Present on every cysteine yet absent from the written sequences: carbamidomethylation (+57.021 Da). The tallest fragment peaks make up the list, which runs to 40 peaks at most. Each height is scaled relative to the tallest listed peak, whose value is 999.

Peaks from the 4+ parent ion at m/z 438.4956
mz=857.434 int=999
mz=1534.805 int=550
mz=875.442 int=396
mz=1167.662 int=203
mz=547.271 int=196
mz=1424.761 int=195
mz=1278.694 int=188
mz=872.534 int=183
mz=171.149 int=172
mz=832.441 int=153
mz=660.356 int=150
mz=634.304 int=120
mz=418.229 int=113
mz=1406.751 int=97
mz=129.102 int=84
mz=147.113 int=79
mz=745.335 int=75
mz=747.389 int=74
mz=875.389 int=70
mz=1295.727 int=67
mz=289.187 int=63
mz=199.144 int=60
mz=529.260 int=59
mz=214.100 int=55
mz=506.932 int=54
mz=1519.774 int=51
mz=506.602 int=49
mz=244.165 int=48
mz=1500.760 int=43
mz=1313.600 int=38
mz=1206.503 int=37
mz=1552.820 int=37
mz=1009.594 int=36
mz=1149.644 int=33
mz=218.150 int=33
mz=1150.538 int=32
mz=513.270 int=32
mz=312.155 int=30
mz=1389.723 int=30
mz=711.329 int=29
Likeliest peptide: VVQEQGTHPKFQKPK - 0.99
Molecular formula: C79H127N23O22 | Precursor error: +0.4 ppm | Cleavages seen: 8 of 14 | From protein: Myosin-9 (Myh9, Q8VDD5) | Location: 546-560
Peaks accounted for: 1534.81 (y13-18); 1167.66 (y10); 1424.76 (y12); 1278.69 (y11-17); 872.53 (y7); 171.15 (a2); 1406.75 (y12-18); 129.10 (y1-18); 147.11 (y1); 1295.73 (y11); 199.14 (b2); 244.17 (y2); 1552.82 (y13); 1009.59 (y8); 1149.64 (y10-18)

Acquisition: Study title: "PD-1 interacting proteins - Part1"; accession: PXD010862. The sample analysed here came from Mus musculus. Sample conditions: material: CD4+ effector T cells; extract: Strep-Tactin affinity purification of PD-1 complexes. Cleaved with trypsin. The instrument used was Orbitrap Fusion Lumos. Fragment peaks have been charge-reduced to 1+ wherever their charge could be determined.